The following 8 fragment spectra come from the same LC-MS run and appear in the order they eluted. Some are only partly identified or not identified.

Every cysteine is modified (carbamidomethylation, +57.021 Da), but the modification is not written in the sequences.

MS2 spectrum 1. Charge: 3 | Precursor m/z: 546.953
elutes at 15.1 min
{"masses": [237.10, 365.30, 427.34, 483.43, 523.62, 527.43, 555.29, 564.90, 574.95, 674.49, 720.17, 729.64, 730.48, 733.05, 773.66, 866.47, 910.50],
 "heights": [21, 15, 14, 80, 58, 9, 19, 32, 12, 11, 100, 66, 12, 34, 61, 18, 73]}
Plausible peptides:
#1 AEKESEVHPDTLKR 0.90
Mods: none
Formula: C69H115N21O25
Share of listed intensity explained: 85%
Annotated peaks: y6^2 at 365.30; y8^2 at 483.43; y13^3 at 523.62; b5-H2O at 527.43; b6 at 674.49; y12^2 at 720.17; y6 at 729.64; y6 13C at 730.48; b13^2 at 733.05; b7 at 773.66; y7 at 866.47; b8 at 910.50

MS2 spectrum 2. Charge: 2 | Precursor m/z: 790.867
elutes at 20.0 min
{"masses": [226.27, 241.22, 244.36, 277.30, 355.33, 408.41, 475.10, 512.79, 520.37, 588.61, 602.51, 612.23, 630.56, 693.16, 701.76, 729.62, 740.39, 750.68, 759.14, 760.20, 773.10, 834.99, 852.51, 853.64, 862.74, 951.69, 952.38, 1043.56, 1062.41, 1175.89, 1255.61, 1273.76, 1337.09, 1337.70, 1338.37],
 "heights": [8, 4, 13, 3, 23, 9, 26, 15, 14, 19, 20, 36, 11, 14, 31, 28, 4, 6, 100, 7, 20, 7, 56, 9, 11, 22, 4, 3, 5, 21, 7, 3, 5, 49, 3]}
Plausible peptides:
#1 IYESHVGM(ox)SSTEPK 0.90
Mods: oxidation on M8
Formula: C67H105N17O25S
Share of listed intensity explained: 46%
Annotated peaks: y2-H2O at 226.27; y2 at 244.36; b2 at 277.30; y3-H2O at 355.33; y11^2 at 588.61; a5 at 602.51; b5 at 630.56; b6 at 729.62; y8 at 852.51; y8 13C at 853.64; y9 at 951.69; y11 at 1175.89; b12 at 1337.70

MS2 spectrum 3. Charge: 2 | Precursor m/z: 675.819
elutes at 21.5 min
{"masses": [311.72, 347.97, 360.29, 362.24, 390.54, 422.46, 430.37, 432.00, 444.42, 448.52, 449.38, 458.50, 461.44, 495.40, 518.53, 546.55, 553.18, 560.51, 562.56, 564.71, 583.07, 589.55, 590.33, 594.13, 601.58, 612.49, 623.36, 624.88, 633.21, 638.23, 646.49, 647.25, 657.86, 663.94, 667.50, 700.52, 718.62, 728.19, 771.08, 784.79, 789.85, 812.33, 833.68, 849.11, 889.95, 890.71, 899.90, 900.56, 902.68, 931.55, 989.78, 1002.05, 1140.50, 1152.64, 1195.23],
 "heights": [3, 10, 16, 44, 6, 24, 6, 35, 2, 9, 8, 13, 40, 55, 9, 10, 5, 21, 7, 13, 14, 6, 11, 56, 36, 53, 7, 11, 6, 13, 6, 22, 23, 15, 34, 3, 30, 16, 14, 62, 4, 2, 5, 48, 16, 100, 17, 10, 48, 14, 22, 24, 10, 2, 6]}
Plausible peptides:
#1 CSNVGDAGVSSVAK 0.90
Mods: only the fixed ones
Formula: C53H91N17O22S
Share of listed intensity explained: 30%
Annotated peaks: b3 at 362.24; b4-NH3 at 444.42; b4 at 461.44; y11^2 at 495.40; b5 at 518.53; y6 at 590.33; b6 at 633.21; y8-H2O at 700.52; y8 at 718.62; y9 at 833.68; y10 at 890.71; y11 at 989.78

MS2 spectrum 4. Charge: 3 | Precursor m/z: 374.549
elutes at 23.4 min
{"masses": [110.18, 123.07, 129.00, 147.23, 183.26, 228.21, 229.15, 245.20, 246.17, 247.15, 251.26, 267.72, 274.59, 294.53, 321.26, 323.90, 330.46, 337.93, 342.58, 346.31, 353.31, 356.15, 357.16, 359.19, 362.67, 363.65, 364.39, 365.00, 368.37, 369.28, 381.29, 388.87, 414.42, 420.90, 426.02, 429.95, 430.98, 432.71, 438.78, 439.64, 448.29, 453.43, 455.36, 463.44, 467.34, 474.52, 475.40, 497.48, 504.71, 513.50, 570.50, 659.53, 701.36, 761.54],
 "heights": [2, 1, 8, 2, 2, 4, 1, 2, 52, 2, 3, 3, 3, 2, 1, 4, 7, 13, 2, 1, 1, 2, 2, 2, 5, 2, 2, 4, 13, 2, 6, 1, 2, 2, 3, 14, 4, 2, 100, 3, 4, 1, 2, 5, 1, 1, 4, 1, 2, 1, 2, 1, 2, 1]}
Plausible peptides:
#1 IFTTQLATAR 0.90
Mods: none
Formula: C50H84N14O15
Share of listed intensity explained: 56%
Annotated peaks: y2-H2O at 228.21; y2 at 246.17; b8-H2O^2 at 429.95; b8^2 at 438.78; b4 at 463.44

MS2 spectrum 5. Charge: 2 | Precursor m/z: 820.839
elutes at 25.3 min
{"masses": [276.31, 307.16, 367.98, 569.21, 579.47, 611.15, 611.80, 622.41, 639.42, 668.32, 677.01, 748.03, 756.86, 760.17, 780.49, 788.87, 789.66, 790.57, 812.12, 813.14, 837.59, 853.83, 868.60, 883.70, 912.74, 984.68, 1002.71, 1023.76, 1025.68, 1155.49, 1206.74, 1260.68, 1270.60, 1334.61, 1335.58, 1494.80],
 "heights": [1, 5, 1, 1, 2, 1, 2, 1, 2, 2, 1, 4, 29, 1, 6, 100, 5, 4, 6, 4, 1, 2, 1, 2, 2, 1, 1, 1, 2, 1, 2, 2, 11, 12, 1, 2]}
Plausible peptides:
#1 (pyro)-QLREETGAGM(ox)M(ox)DCK 0.90
Mods: cyclisation to pyroglutamate on the N-terminus, oxidation on M10 and oxidation on M11
Formula: C63H105N19O26S3
Share of listed intensity explained: 15%
Annotated peaks: y2 at 307.16; b13^2 at 748.03; b7-NH3 at 780.49; p-H2O^2 at 812.12; b12 at 1334.61; b12 13C at 1335.58

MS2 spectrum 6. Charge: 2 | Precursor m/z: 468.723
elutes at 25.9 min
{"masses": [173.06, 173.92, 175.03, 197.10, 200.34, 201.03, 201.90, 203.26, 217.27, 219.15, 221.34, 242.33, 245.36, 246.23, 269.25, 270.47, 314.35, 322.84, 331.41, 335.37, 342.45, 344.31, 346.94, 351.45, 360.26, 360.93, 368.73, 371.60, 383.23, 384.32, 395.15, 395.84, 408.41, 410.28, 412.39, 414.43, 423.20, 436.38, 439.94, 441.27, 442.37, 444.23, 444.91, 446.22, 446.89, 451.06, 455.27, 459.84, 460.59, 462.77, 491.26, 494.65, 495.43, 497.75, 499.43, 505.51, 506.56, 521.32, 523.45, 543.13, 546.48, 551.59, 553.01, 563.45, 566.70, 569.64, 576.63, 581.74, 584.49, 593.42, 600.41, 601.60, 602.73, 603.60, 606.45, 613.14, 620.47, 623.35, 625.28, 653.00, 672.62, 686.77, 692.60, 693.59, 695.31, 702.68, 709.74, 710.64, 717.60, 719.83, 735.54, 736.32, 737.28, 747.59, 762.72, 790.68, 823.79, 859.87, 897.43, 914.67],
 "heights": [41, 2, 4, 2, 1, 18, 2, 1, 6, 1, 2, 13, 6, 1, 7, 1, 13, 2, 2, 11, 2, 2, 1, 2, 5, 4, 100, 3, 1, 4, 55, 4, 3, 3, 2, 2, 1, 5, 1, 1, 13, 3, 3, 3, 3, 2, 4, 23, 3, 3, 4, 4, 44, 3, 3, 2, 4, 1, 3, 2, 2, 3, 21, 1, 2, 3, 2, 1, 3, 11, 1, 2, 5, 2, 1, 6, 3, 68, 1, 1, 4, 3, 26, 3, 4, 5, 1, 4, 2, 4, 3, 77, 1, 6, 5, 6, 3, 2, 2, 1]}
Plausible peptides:
#1 SILQCCR 0.60
Annotated peaks: a2 at 173.06; b2 at 201.03; b3 at 314.35; y2 at 335.37; y5^2 at 368.73; b4 at 442.37; p-H2O^2 at 459.84; y3 at 495.43; b5-H2O at 584.49; y4 at 623.35; y5 at 736.32; y5 13C at 737.28

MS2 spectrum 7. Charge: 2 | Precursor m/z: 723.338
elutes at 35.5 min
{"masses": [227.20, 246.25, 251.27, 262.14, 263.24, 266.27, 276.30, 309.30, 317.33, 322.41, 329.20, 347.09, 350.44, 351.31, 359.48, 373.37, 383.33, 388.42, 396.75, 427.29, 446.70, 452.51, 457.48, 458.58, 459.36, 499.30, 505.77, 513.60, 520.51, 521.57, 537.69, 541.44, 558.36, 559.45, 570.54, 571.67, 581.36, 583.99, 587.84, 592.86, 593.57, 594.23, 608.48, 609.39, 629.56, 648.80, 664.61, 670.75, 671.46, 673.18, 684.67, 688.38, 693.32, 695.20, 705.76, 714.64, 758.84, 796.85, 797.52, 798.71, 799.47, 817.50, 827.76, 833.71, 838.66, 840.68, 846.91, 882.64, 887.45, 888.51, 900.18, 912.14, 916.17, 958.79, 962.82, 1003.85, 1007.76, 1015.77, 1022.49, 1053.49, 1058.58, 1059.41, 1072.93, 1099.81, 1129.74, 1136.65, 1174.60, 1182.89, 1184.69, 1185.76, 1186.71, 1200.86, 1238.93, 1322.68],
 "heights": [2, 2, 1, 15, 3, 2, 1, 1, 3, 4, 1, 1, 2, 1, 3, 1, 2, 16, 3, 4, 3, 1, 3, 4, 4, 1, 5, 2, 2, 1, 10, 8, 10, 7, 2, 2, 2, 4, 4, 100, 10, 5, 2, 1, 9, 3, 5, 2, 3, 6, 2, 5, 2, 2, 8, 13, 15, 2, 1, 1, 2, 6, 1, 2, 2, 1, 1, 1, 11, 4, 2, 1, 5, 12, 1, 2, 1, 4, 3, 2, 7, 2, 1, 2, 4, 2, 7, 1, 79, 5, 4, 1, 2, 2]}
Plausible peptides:
#1 TCPEAEEAVAAAAR 0.99
Mods: only the fixed ones
Formula: C58H96N18O23S
Share of listed intensity explained: 63%
Annotated peaks: y2 at 246.25; b2 at 262.14; y3 at 317.33; b3 at 359.48; y4 at 388.42; y5 at 459.36; b5-H2O or y6-NH3 at 541.44; y6 at 558.36; y12^2 at 592.86; y7 at 629.56; b6 at 688.38; p-H2O^2 at 714.64; y8 at 758.84; b7 at 817.50; y9 at 887.45; y10 at 958.79; b10 at 1058.58; b10 13C at 1059.41; b11 at 1129.74; y12 at 1184.69; y12 13C at 1185.76

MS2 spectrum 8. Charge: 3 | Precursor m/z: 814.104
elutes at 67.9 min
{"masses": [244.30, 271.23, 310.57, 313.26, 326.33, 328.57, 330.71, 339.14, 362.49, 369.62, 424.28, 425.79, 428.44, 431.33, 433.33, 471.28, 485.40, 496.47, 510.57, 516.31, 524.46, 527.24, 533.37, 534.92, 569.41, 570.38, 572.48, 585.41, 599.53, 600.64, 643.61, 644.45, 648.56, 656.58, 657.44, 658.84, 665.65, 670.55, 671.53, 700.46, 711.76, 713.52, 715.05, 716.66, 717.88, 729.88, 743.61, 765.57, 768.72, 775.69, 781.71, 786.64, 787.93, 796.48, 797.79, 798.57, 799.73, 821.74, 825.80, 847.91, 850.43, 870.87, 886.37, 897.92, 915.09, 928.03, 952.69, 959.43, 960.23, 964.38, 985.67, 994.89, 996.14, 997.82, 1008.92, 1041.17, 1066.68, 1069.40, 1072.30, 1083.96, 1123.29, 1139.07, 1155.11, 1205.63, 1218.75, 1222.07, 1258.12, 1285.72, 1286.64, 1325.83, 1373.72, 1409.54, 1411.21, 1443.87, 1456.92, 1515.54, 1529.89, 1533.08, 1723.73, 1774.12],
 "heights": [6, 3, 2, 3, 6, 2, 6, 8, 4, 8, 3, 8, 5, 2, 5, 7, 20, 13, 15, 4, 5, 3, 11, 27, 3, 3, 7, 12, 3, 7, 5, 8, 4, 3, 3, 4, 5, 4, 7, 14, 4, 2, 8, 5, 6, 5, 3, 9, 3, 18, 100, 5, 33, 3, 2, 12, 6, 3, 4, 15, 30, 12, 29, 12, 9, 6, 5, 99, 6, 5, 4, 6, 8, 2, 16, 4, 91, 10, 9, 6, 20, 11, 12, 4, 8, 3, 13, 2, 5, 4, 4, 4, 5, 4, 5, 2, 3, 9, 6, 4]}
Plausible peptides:
#1 VPIDVFAGITDEDAAKVVDGLAPK 0.99
Mods: none
Formula: C110H178N26O36
Share of listed intensity explained: 27%
Annotated peaks: y2 at 244.30; y4 at 428.44; y5 at 485.40; a5 at 496.47; y15^3 at 510.57; b5 at 524.46; y11^2 at 534.92; b6 at 671.53; y8 at 798.57; y8 13C at 799.73; y17^2 at 850.43; y19^2 at 959.43; y10 at 997.82; y20^2 at 1008.92; b23-H2O^2 or b23-NH3^2 at 1139.07; b14 at 1443.87

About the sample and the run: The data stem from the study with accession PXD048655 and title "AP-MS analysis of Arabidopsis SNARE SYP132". The sample comes from Arabidopsis thaliana. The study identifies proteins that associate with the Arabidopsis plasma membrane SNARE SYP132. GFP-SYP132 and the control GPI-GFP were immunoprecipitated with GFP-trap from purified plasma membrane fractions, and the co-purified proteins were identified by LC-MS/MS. Cleaved with trypsin. Acquisition details: instrument LTQ Orbitrap Elite, fragmentation CID. Fragment masses are of low resolution, good to about 0.5 m/z.